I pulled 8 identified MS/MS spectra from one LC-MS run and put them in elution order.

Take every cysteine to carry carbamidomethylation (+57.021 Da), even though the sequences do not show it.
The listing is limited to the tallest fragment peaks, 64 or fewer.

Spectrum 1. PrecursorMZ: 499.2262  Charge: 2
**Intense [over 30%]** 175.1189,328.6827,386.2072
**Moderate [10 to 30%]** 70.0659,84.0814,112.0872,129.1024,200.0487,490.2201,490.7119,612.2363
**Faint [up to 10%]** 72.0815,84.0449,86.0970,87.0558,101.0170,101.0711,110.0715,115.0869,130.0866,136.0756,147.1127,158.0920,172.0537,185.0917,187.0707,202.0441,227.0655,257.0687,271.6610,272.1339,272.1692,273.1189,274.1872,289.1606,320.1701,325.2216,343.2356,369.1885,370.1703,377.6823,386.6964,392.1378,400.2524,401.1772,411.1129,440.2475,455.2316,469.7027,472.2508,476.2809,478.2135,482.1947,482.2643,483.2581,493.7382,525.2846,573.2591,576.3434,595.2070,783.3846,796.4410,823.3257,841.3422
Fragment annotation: [(175.1189, "y1"), (289.1606, "y2"), (271.6610, "y4^2"), (328.6827, "y5^2"), (227.0655, "b2"), (612.2363, "b5"), (823.3257, "b7"), (158.0920, "y1-NH3"), (272.1339, "y2-NH3"), (369.1885, "y3-NH3"), (525.2846, "y4-NH3"), (320.1701, "y5-NH3^2"), (377.6823, "y6-NH3^2"), (595.2070, "b5-NH3"), (84.0449, "a1"), (490.2201, "prec-H2O^2"), (490.7119, "prec-NH3^2"), (70.0659, "imm. P"), (87.0558, "imm. N"), (101.0711, "imm. Q"), (112.0872, "imm. R-NH3")]
Top hit: (-17.03)-QDDNRPNR
Est. probability: 99%
Competing matches: none close
Matched intensity: 53%; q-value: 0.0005

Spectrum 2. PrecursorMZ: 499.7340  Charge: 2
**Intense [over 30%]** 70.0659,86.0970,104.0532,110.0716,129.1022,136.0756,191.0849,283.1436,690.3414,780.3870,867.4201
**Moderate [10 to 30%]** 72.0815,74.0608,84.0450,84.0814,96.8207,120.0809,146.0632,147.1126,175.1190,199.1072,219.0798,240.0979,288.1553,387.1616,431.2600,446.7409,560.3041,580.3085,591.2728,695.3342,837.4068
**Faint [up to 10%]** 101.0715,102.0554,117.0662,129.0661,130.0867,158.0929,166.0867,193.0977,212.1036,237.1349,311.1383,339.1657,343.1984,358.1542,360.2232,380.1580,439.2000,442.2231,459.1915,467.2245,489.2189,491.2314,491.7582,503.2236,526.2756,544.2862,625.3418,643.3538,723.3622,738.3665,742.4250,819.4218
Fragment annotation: [(147.1126, "y1"), (360.2232, "y3"), (431.2600, "y4"), (560.3041, "y5"), (723.3622, "y6"), (780.3870, "y7"), (867.4201, "y8"), (219.0798, "b2"), (129.1022, "y1-H2O"), (130.0867, "y1-NH3"), (343.1984, "y3-NH3"), (191.0849, "a2"), (72.0815, "imm. V"), (84.0450, "imm. E-H2O"), (84.0814, "imm. K-NH3"), (102.0554, "imm. E"), (104.0532, "imm. M"), (136.0756, "imm. Y")]
Top hit: MSGYEANVK
Est. probability: 99%
Competing matches: none close
Matched intensity: 47%; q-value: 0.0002

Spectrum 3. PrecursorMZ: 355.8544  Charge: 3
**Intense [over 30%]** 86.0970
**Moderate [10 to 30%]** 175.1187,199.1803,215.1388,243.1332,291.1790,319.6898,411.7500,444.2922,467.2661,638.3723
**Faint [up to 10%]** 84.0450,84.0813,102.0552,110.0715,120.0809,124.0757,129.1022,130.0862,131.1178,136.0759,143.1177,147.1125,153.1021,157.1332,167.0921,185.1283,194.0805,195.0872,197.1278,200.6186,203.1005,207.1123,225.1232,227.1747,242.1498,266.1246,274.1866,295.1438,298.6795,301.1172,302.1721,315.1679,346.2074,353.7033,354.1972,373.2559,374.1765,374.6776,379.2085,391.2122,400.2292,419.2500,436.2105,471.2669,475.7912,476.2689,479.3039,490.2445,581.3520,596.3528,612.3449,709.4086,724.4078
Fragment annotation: [(175.1187, "y1"), (400.2292, "y3"), (200.6186, "y3^2"), (471.2669, "y4"), (295.1438, "b2"), (84.0450, "imm. Q-NH3"), (120.0809, "imm. F")]
Top hit: FFNSVAPQR
Est. probability: 90%
Competing matches: none close
Matched intensity: 9%; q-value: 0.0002
Likely co-fragmented peptide: LELAGHAVVR (3+, m/z 355.55): b2 243.1332, y2 274.1866, y3 373.2559, y4 444.2922, y5 581.3520, y6 638.3723, y7 709.4086

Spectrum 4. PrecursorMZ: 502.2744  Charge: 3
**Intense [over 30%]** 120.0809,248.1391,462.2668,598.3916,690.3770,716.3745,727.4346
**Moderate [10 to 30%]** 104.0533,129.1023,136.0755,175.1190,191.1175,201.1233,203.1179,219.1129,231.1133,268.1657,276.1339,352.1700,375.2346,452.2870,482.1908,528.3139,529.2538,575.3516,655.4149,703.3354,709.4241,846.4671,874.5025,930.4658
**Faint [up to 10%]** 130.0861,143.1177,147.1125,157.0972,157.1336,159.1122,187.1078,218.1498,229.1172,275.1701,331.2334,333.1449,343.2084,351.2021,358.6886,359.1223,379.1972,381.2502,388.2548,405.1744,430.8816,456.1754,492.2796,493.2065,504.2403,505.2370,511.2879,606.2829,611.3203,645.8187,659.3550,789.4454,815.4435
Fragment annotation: [(175.1190, "y1"), (375.2346, "y3"), (462.2668, "y4"), (575.3516, "y5"), (690.3770, "y6"), (789.4454, "y7"), (846.4671, "y8"), (528.3139, "b5"), (659.3550, "b6"), (716.3745, "b7"), (358.6886, "b7^2"), (815.4435, "b8"), (930.4658, "b9"), (511.2879, "b5-NH3"), (104.0533, "imm. M")]
Top hit: KLASQMGVDLSTVR
Est. probability: 99%
Competing matches: none close
Matched intensity: 30%; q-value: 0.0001

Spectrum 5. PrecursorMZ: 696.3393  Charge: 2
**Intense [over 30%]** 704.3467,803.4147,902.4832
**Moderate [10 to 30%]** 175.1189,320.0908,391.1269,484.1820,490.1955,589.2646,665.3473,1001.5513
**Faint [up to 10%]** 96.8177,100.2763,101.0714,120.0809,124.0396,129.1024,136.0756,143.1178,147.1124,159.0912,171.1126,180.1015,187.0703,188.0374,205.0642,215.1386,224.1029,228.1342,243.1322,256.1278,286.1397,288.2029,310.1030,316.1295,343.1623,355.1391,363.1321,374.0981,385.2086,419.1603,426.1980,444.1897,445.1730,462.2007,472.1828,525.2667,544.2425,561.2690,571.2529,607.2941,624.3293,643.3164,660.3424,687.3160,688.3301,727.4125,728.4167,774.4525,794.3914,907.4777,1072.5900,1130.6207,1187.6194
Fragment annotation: [(175.1189, "y1"), (607.2941, "y6"), (704.3467, "y7"), (803.4147, "y8"), (902.4832, "y9"), (1001.5513, "y10"), (1072.5900, "y11"), (1187.6194, "y12"), (205.0642, "b2"), (320.0908, "b3"), (391.1269, "b4"), (490.1955, "b5"), (589.2646, "b6"), (688.3301, "b7"), (687.3160, "y7-NH3"), (426.1980, "b5-CH4SO"), (472.1828, "b5-H2O"), (525.2667, "b6-CH4SO"), (571.2529, "b6-H2O"), (363.1321, "a4"), (462.2007, "a5"), (561.2690, "a6"), (660.3424, "a7"), (143.1178, "internal-AV-CO"), (171.1126, "internal-AV"), (187.0703, "internal-DA"), (286.1397, "internal-DAV"), (385.2086, "internal-DAVV"), (120.0809, "imm. F")]
Top hit: GM(+15.99)DAVVVPGGFGNR
Est. probability: 99%
Competing matches: none close
Matched intensity: 70%; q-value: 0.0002

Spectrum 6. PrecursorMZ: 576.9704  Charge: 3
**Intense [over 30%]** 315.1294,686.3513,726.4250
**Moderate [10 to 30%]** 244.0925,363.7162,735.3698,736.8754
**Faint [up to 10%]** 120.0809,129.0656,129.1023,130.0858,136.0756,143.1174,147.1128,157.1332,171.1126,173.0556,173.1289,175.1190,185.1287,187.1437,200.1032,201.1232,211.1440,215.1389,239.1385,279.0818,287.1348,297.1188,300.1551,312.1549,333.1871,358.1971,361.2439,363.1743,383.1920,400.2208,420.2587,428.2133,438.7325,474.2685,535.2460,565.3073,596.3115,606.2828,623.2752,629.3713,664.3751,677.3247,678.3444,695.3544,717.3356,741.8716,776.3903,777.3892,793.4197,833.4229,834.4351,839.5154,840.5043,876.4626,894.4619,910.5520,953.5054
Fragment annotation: [(175.1190, "y1"), (333.1871, "y3"), (535.2460, "y5"), (606.2828, "y6"), (677.3247, "y7"), (776.3903, "y8"), (686.3513, "y13^2"), (736.8754, "y14^2"), (793.4197, "y15^2"), (358.1971, "b3"), (953.5054, "b8"), (239.1385, "b2-H2O"), (300.1551, "internal-EVA"), (596.3115, "internal-PNRVE")]
Top hit: (+42.01)-TLTPNRVEVAASDSAR
Est. probability: 90%
Competing matches: none close
Matched intensity: 24%; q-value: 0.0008
Likely co-fragmented peptide: DGAALPGALAAAR (2+, m/z 577.32): b2 173.0556, b3 244.0925, b4 315.1294, b5 428.2133, y7 629.3713, y8 726.4250, y10 910.5520

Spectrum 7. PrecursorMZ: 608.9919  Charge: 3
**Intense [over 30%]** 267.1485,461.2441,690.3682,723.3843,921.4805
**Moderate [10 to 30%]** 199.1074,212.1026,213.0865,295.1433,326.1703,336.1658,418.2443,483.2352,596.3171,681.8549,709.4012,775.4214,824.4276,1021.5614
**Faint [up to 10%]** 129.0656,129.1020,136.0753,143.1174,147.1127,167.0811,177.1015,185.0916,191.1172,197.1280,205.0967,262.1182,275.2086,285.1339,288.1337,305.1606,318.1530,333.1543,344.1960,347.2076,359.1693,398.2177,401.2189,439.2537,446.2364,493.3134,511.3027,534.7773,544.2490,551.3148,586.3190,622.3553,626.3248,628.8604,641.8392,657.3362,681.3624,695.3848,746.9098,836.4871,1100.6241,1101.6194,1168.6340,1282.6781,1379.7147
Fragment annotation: [(147.1127, "y1"), (275.2086, "y2"), (493.3134, "y4"), (622.3553, "y5"), (836.4871, "y7"), (1021.5614, "y9"), (1168.6340, "y10"), (1282.6781, "y11"), (641.8392, "y11^2"), (690.3682, "y12^2"), (746.9098, "y13^2"), (775.4214, "y14^2"), (129.0656, "b2"), (333.1543, "b4"), (446.2364, "b5"), (657.3362, "b7"), (129.1020, "y1-H2O"), (681.3624, "y12-H2O^2"), (681.8549, "y12-NH3^2"), (305.1606, "a4"), (418.2443, "a5"), (262.1182, "internal-GFG"), (347.2076, "internal-AFK"), (359.1693, "internal-PNF"), (544.2490, "internal-PNFGQ")]
Top hit: AGFGLPNFGQLTEAFKK
Est. probability: 99%
Competing matches: none close
Matched intensity: 28%; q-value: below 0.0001

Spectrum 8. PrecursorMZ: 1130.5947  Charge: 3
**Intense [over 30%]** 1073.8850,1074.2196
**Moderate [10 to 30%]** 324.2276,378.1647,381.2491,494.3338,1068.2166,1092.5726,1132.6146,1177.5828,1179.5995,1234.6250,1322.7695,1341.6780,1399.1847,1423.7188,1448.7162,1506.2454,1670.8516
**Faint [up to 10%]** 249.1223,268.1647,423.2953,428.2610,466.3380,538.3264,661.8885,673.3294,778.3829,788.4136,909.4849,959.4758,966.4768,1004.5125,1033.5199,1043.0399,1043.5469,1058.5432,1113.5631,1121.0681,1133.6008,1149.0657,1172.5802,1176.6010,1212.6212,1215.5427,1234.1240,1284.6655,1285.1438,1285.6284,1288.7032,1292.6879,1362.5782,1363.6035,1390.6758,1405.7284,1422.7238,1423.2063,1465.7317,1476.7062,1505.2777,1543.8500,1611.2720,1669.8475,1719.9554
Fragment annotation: [(1212.6212, "y12"), (1113.5631, "y21^2"), (1149.0657, "y22^2"), (1177.5828, "y23^2"), (1234.1240, "y24^2"), (1341.6780, "y26^2"), (1399.1847, "y27^2"), (1448.7162, "y28^2"), (1073.8850, "y31^3"), (268.1647, "b3"), (381.2491, "b4"), (494.3338, "b5"), (1058.5432, "y11-NH3"), (1422.7238, "y14-H2O"), (1423.7188, "y14-NH3"), (1390.6758, "y27-NH3^2"), (466.3380, "a5"), (324.2276, "internal-IPL"), (423.2953, "internal-PLIV"), (538.3264, "internal-PLIVD"), (1074.2196, "y31^3 iso1"), (1234.6250, "y24^2 iso1")]
Top hit: GIPLIVDNTLGACGALMRPIDHGADVVVESATK
Est. probability: 90%
Competing matches: none close
Matched intensity: 54%; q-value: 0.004

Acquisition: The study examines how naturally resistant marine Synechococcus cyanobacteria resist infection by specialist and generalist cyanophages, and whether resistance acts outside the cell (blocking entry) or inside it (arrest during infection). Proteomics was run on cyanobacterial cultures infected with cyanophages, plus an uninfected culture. Recorded for this sample: organism: Synechococcus; treatment: uninfected. Digestion protease: trypsin. Which instrument and fragmentation? Q Exactive and HCD.